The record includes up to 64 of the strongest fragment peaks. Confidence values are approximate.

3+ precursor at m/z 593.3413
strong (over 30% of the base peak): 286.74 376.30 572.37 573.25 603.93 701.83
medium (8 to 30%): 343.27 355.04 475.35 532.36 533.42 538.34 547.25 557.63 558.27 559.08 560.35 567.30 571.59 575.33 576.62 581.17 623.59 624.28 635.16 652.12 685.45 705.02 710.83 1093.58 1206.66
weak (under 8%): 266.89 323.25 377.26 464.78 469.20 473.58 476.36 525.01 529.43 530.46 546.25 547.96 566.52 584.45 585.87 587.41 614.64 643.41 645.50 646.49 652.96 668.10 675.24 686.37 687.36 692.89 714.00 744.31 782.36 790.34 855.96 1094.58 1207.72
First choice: FSDDK(tmt)DGVLPVK(tmt) (confident, 99%)
Molecular formula: C75[13C]8H134N16[15N]2O24
Calculated monoisotopic mass: 1777.0027 Da
Intensity explained: 52%
Organism: Homo sapiens
Annotated peaks:
m/z 572.37: y3
m/z 286.74: y3^2
m/z 376.30: y1
m/z 603.93: b9^2
m/z 701.83: b11^2
m/z 573.25: y3+i
m/z 547.25: b8^2
m/z 685.45: y4
m/z 343.27: y4^2
m/z 475.35: y2
m/z 1093.58: b8
m/z 538.34: b8-H2O^2 or y11-H2O^3
m/z 1206.66: b9
m/z 476.36: y2+i
m/z 377.26: y1+i
m/z 692.89: b11-H2O^2
m/z 469.20: b6^2
m/z 643.41: b10-H2O^2
m/z 1094.58: b8+i
m/z 1207.72: b9+i
m/z 686.37: y4+i

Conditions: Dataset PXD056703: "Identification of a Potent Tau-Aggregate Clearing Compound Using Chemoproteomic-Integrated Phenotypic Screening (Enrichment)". The sample material stems from Homo sapiens. Live SH-SY5Y cells treated with probe (5 µM) ± competitor (25 µM) 30 min; lysis, CuAAC click to biotin-azide, MeOH/CHCl3 precipitation, reduction/alkylation, streptavidin enrichment, on-bead trypsin digestion, TMT labelling, fractionation; Orbitrap Fusion Lumos. Conditions of this sample: strain: SH-SY5Y; material: cell lysate; extract: streptavidin enrichment of probe-labelled proteins. Digestion of the proteins employed trypsin. MS2 spectra: CID, acquired on Orbitrap Fusion Lumos. The fragment scans are low resolution (about ±0.5 m/z).